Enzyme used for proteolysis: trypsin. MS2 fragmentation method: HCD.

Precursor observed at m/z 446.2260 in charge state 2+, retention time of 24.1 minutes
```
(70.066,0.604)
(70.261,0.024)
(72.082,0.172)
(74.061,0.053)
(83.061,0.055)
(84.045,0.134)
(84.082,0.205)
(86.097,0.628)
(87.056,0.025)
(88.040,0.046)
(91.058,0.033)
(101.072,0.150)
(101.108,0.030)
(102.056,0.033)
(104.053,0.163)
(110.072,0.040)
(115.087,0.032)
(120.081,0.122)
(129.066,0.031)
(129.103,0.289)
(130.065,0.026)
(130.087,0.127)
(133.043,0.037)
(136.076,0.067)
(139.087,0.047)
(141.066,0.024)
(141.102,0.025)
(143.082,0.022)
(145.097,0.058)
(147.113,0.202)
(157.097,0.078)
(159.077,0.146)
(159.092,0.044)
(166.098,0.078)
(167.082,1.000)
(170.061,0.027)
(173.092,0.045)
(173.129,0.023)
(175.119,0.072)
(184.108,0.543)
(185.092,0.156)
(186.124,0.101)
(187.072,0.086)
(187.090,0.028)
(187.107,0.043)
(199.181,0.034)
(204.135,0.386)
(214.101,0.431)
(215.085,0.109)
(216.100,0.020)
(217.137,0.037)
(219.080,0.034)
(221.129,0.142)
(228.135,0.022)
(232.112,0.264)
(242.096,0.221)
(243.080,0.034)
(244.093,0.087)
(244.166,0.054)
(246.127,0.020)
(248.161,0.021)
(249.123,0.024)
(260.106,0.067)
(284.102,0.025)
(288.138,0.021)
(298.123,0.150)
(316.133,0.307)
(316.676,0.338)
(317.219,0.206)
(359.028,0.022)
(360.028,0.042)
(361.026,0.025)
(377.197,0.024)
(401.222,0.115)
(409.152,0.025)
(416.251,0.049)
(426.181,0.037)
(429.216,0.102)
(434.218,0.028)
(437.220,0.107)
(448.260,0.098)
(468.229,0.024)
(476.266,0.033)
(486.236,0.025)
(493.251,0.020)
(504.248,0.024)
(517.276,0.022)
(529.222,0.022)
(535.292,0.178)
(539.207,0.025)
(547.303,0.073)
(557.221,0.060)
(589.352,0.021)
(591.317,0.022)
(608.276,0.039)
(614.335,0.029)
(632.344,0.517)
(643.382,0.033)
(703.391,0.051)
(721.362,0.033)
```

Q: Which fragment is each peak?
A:
- 147.113: y1
- 204.135: y2
- 317.219: y3
- 448.260: y4
- 535.292: y5
- 632.344: y6
- 316.676: y6++
- 260.106: b2
- 129.103: y1-H2O
- 130.087: y1-NH3
- 186.124: y2-H2O
- 187.107: y2-NH3
- 517.276: y5-H2O
- 614.335: y6-H2O
- 242.096: b2-H2O
- 243.080: b2-NH3
- 426.181: b4-H2O
- 557.221: b5-H2O
- 101.072: a1
- 232.112: a2
- 437.220: precursor-H2O++
- 157.097: PS-CO internal
- 167.082: PS-H2O internal
- 185.092: PS internal
- 219.080: SM internal
- 298.123: MPS-H2O internal
- 316.133: MPS internal
- 429.216: PSMI internal
- 486.236: PSMIG internal
- 70.066: P immonium
- 84.045: Q-NH3 immonium
- 84.082: K-NH3 immonium
- 86.097: L/I immonium
- 101.108: K immonium
- 104.053: M immonium

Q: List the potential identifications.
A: QMPSMIGK
Estimated probability: 0.99

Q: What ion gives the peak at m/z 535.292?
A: The ion y5 gives the peak at m/z 535.292; it corresponds to the last 5 residues (SMIGK), charge 1+.

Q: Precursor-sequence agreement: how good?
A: m/z calculated: 446.2250. Resulting error: +2.3 ppm.

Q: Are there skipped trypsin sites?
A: No missed cleavages.

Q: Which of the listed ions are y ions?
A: y1, y2, y3, y4, y5 and y6.